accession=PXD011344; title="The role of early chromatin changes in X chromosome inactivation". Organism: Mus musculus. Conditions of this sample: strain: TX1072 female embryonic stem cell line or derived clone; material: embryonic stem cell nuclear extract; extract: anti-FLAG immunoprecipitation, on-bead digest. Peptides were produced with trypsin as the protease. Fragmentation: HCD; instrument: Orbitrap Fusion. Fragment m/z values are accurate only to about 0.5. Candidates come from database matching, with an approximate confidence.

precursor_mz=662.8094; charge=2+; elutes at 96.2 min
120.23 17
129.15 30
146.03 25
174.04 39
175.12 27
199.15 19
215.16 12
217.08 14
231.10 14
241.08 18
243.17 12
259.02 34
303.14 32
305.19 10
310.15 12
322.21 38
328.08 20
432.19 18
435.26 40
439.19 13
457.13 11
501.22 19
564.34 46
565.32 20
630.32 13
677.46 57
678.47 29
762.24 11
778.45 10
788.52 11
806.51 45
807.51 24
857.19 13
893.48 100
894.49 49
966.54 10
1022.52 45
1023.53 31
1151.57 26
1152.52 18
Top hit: [Acetyl]-MEESELEIFR (99%)
Molecular formula: C57H89N13O21S; Theoretical neutral mass: 1323.6017 Da; Mass error: +1.9 ppm; Explained intensity: 76%; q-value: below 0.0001; Protein match: F-box only protein 15 (Fbxo15, Q3TJW2); Species: Mus musculus; Observed mass: 1323.604 Da
Peak identities: 120.23 = immonium F, 146.03 = a1+, 174.04 = b1+, 175.12 = y1+, 303.14 = b2+, 305.19 = y2-NH3+, 322.21 = y2+, 432.19 = b3+, 435.26 = y3+, 501.22 = b4-H2O+, 564.34 = y4+, 565.32 = y4+ 13C, 630.32 = b5-H2O+, 677.46 = y5+, 678.47 = y5+ 13C, 788.52 = y6-H2O+, 806.51 = y6+, 807.51 = y6+ 13C, 893.48 = y7+, 894.49 = y7+ 13C, 1022.52 = y8+, 1023.53 = y8+ 13C, 1151.57 = y9+, 1152.52 = y9+ 13C